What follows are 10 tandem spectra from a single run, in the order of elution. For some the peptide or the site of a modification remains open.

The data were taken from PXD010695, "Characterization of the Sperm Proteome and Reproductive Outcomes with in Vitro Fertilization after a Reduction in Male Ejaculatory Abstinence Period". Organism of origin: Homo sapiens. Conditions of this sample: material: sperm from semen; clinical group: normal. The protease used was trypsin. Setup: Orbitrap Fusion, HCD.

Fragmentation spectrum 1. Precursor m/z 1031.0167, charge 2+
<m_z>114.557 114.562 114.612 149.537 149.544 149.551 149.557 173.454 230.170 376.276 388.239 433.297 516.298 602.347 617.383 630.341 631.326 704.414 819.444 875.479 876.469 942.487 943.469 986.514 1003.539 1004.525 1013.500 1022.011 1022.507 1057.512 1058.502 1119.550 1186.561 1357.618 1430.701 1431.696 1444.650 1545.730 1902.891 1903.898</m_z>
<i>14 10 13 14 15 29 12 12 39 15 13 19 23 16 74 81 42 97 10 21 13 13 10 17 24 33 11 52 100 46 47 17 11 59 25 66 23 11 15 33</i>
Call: [TMT6plex]-GTQNPSQDQGN[Deamidated]SPSGK[TMT6plex] (0.90)
Peak assignments:
| m/z | ion |
|---|---|
| 376.276 | y1 |
| 433.297 | y2 |
| 617.383 | y4 |
| 704.414 | y5 |
| 819.444 | y6 |
| 876.469 | y7 |
| 1004.525 | y8 |
| 1119.550 | y9 |
| 1431.696 | y12 |
| 1545.730 | y13 |
| 388.239 | b2 |
| 516.298 | b3 |
| 630.341 | b4 |
| 942.487 | b7 |
| 1057.512 | b8 |
| 1357.618 | b11 |
| 1444.650 | b12 |
| 986.514 | y8-H2O |
| 602.347 | a4 |
| 1022.011 | parent-H2O^2 |
| 1022.507 | parent-NH3^2 |
| 230.170 | intact tag |

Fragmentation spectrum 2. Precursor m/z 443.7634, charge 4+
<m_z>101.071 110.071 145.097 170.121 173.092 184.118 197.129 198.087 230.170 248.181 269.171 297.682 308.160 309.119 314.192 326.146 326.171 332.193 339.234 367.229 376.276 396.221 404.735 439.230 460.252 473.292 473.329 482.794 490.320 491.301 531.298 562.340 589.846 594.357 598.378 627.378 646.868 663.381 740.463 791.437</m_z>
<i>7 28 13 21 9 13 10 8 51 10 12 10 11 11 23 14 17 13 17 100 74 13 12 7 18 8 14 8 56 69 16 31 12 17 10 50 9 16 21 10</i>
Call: [TMT6plex]-HLGGS[Dehydrated]QQLLHNK[TMT6plex] (0.90)
Peak assignments:
| m/z | ion |
|---|---|
| 376.276 | y1 |
| 490.320 | y2 |
| 627.378 | y3 |
| 314.192 | y3^2 |
| 740.463 | y4 |
| 491.301 | y6^2 |
| 589.846 | y8^2 |
| 646.868 | y10^2 |
| 367.229 | b1 |
| 184.118 | b1^2 |
| 269.171 | b3^2 |
| 594.357 | b4 |
| 297.682 | b4^2 |
| 663.381 | b5 |
| 332.193 | b5^2 |
| 791.437 | b6 |
| 396.221 | b6^2 |
| 460.252 | b7^2 |
| 473.292 | y2-NH3 |
| 482.794 | y6-NH3^2 |
| 339.234 | a1 |
| 198.087 | int. S[Dehydrated]Q |
| 326.146 | int. S[Dehydrated]QQ |
| 439.230 | int. S[Dehydrated]QQL |
| 101.071 | Imm-Q |
| 110.071 | Imm-H |
| 230.170 | intact tag |

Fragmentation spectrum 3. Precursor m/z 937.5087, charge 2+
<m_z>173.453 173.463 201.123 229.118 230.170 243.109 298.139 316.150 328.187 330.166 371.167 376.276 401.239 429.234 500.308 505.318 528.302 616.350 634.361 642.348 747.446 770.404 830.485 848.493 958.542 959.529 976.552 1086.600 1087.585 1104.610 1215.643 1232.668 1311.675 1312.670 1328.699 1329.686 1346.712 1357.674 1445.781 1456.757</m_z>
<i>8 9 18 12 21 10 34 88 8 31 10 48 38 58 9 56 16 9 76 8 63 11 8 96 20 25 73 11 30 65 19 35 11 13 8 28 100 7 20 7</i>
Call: VTDLVNQQQTLEEK[TMT6plex] (0.99)
Peak assignments:
| m/z | ion |
|---|---|
| 376.276 | y1 |
| 505.318 | y2 |
| 634.361 | y3 |
| 747.446 | y4 |
| 848.493 | y5 |
| 976.552 | y6 |
| 1104.610 | y7 |
| 1232.668 | y8 |
| 1346.712 | y9 |
| 1445.781 | y10 |
| 201.123 | b2 |
| 316.150 | b3 |
| 429.234 | b4 |
| 528.302 | b5 |
| 642.348 | b6 |
| 770.404 | b7 |
| 616.350 | y3-H2O |
| 830.485 | y5-H2O |
| 958.542 | y6-H2O |
| 959.529 | y6-NH3 |
| 1086.600 | y7-H2O |
| 1087.585 | y7-NH3 |
| 1215.643 | y8-NH3 |
| 1328.699 | y9-H2O |
| 1329.686 | y9-NH3 |
| 298.139 | b3-H2O |
| 401.239 | a4 |
| 500.308 | a5 |
| 229.118 | int. DL |
| 243.109 | int. NQ |
| 328.187 | int. DLV |
| 330.166 | int. TDL |
| 371.167 | int. NQQ |
| 230.170 | intact tag |

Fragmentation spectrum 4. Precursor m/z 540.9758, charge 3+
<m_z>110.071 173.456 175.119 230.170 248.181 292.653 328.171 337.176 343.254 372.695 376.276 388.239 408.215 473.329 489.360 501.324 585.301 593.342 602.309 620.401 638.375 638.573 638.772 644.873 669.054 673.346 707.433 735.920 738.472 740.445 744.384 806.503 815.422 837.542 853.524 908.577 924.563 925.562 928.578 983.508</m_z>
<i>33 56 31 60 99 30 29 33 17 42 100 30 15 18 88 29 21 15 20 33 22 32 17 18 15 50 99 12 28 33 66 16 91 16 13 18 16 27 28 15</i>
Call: [TMT6plex]-GNNSAAAVSMLK[TMT6plex] (0.99)
Peak assignments:
| m/z | ion |
|---|---|
| 376.276 | y1 |
| 489.360 | y2 |
| 620.401 | y3 |
| 707.433 | y4 |
| 806.503 | y5 |
| 602.309 | b4 |
| 673.346 | b5 |
| 744.384 | b6 |
| 815.422 | b7 |
| 983.508 | b9-H2O |
| 230.170 | intact tag |

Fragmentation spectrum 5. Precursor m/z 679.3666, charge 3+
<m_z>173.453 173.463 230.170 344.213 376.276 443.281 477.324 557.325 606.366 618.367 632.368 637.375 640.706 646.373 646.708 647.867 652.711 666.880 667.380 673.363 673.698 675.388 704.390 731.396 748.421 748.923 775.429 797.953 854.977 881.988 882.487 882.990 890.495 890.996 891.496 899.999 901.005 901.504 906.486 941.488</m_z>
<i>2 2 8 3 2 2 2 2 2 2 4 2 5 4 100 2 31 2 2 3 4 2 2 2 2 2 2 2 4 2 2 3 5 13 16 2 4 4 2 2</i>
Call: unknown

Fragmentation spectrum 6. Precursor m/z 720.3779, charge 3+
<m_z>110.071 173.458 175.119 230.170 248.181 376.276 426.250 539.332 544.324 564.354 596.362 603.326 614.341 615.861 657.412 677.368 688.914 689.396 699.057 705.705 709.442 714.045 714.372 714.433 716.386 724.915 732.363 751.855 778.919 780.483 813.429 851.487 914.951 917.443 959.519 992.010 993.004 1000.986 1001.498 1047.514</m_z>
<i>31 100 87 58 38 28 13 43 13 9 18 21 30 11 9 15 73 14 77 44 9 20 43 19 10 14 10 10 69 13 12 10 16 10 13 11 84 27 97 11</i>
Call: not identified

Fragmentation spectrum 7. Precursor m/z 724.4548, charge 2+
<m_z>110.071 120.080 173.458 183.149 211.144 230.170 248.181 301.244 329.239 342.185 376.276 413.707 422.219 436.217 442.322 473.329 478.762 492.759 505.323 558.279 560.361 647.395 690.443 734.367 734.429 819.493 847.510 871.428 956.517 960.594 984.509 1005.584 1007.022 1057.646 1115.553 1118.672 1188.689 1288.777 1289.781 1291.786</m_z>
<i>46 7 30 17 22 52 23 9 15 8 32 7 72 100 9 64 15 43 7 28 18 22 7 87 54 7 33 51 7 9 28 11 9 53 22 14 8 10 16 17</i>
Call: [TMT6plex]-VLSVEAIEK[TMT6plex] selected as M+2 (0.35); alternatively none of these (0.65)
Peak assignments:
| m/z | ion |
|---|---|
| 376.276 | y1 |
| 505.323 | y2 |
| 329.239 | b1 |
| 442.322 | b2 |
| 301.244 | a1 |
| 230.170 | intact tag |

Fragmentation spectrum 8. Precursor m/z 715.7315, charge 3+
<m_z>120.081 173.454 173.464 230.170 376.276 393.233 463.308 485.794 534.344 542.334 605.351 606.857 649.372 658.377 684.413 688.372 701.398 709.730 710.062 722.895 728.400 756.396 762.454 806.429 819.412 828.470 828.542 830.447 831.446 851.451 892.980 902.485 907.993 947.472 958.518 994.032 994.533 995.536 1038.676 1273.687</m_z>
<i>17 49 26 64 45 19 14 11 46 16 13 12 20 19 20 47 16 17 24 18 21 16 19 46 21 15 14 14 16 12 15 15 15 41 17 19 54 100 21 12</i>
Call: none found

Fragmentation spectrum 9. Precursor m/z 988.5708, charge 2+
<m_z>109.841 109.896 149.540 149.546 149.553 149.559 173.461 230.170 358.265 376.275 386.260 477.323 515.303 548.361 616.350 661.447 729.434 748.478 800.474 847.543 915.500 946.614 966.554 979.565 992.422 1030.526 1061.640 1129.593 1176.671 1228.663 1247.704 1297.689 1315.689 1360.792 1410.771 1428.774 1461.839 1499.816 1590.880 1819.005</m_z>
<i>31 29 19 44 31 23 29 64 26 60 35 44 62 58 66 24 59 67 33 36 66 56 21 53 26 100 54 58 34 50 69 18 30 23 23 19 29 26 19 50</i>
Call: [TMT6plex]-GVETIAN[Deamidated]DVVSLATK[TMT6plex] (0.99)
Peak assignments:
| m/z | ion |
|---|---|
| 376.275 | y1 |
| 477.323 | y2 |
| 548.361 | y3 |
| 661.447 | y4 |
| 748.478 | y5 |
| 847.543 | y6 |
| 946.614 | y7 |
| 1061.640 | y8 |
| 1176.671 | y9 |
| 1247.704 | y10 |
| 1360.792 | y11 |
| 1461.839 | y12 |
| 1590.880 | y13 |
| 386.260 | b2 |
| 515.303 | b3 |
| 616.350 | b4 |
| 729.434 | b5 |
| 800.474 | b6 |
| 915.500 | b7 |
| 1030.526 | b8 |
| 1129.593 | b9 |
| 1228.663 | b10 |
| 1315.689 | b11 |
| 1428.774 | b12 |
| 1499.816 | b13 |
| 1297.689 | b11-H2O |
| 1410.771 | b12-H2O |
| 358.265 | a2 |
| 979.565 | parent-H2O^2 |
| 230.170 | intact tag |

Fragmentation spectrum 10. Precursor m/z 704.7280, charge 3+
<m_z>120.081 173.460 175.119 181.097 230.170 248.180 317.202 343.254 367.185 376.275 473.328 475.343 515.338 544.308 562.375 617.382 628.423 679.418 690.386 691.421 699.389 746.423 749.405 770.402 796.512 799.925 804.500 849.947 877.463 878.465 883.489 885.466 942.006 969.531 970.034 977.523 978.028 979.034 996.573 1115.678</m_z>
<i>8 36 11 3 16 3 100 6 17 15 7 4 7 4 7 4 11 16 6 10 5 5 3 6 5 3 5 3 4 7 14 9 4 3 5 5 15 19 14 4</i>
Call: [TMT6plex]-IATIPAFGTIMETVIQR + a sodium ion in place of a proton (+21.982 Da) (site open) (0.40); alternatively none of these (0.60)
Peak assignments:
| m/z | ion |
|---|---|
| 175.119 | y1 |
| 849.947 | y15^2 |
| 885.466 | y16^2 |
| 343.254 | b1 |
| 515.338 | b3 |
| 628.423 | b4 |
| 796.512 | b6 |
| 120.081 | Imm-F |
| 230.170 | intact tag |